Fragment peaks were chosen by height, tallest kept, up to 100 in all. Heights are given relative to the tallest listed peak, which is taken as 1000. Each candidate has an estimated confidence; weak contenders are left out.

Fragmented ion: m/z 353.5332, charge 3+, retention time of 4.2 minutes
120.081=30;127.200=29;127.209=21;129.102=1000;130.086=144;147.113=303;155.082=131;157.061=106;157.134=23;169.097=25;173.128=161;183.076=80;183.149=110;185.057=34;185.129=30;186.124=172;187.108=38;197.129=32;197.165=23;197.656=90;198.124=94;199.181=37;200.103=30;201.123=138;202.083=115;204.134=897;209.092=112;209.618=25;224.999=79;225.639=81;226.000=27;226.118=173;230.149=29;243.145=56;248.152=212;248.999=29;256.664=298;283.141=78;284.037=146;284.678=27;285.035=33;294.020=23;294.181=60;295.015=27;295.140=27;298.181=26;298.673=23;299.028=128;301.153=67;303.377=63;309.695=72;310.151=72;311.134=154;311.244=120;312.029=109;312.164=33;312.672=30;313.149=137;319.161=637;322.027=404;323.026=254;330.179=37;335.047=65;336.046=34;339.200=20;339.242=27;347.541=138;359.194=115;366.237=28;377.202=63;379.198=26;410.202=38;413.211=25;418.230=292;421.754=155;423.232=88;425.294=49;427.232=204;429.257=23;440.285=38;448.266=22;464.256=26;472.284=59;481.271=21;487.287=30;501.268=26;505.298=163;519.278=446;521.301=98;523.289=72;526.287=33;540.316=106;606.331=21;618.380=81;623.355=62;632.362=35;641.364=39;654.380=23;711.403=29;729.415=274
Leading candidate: SNKPITVDGK
How sure: almost certain
Other candidates: n/a
Bonds covered: 8 of 9 | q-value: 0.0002 | Order taken from the database: S1-N2
Identified fragments:
147.113,y1
204.134,y2
319.161,y3
418.230,y4
209.618,y4++
519.278,y5
632.362,y6
729.415,y7
429.257,y8++
202.083,b2
330.179,b3
427.232,b4
540.316,b5
641.364,b6
129.102,y1-H2O
130.086,y1-NH3
186.124,y2-H2O
187.108,y2-NH3
301.153,y3-H2O
501.268,y5-H2O
711.403,y7-H2O
185.057,b2-NH3
312.164,b3-H2O
313.149,b3-NH3
410.202,b4-NH3
523.289,b5-NH3
623.355,b6-H2O
312.672,b6-NH3++
339.242,internal KPI
440.285,internal KPIT
526.287,internal PITVD

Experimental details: Digest: trypsin. Fragmentation was done with HCD.